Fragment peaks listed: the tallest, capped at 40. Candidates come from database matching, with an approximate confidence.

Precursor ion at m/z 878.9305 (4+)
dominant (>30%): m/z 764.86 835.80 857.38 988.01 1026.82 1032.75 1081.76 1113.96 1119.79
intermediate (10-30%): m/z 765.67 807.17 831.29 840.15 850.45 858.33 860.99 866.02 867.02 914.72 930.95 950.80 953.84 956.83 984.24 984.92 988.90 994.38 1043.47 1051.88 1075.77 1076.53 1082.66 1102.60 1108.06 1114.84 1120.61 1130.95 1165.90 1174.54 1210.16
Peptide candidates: no peptide assigned
Measured neutral mass: 3511.693 Da

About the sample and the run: Species: Selaginella moellendorffii. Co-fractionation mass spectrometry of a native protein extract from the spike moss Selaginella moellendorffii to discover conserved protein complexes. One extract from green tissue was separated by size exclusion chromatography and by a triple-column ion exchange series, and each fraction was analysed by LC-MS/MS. Conditions of this sample: run type: fraction series; material: green tissue; extract: native protein extract, size exclusion chromatography; fraction: SEC fraction 23. Protein digestion was performed with trypsin. Data acquired on Orbitrap Fusion Lumos. Fragment tolerance: 0.5 m/z.